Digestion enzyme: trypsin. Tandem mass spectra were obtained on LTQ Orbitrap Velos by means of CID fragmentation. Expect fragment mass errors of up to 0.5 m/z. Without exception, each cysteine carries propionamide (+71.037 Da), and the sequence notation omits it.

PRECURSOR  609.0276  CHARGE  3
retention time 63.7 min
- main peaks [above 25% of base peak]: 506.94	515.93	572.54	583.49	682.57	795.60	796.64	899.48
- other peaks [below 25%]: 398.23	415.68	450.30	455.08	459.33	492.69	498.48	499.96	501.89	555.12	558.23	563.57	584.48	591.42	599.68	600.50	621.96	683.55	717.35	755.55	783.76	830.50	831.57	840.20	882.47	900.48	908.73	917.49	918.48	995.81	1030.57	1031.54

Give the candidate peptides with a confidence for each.
SEKNEEISIIVPIIIK
Confidence: 99%

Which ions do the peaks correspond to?
415.68 -> b7++, 450.30 -> b8-H2O++, 455.08 -> y8++, 459.33 -> b4 or b8++, 498.48 -> y9++, 506.94 -> b9-H2O++, 515.93 -> b9++, 555.12 -> y10++, 563.57 -> b10-H2O++, 572.54 -> b10++, 583.49 -> y5, 584.48 -> y5 isotope, 621.96 -> b11++, 682.57 -> y6, 683.55 -> y6 isotope, 717.35 -> b6, 783.76 -> b14++, 795.60 -> y7, 796.64 -> y7 isotope, 830.50 -> b7, 831.57 -> b7 isotope, 840.20 -> b15++, 899.48 -> b8-H2O, 900.48 -> b8-H2O isotope, 908.73 -> y8, 917.49 -> b8, 918.48 -> b8 isotope, 995.81 -> y9, 1030.57 -> b9, 1031.54 -> b9 isotope

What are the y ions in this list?
y5, y6, y7, y8, y9 and y10.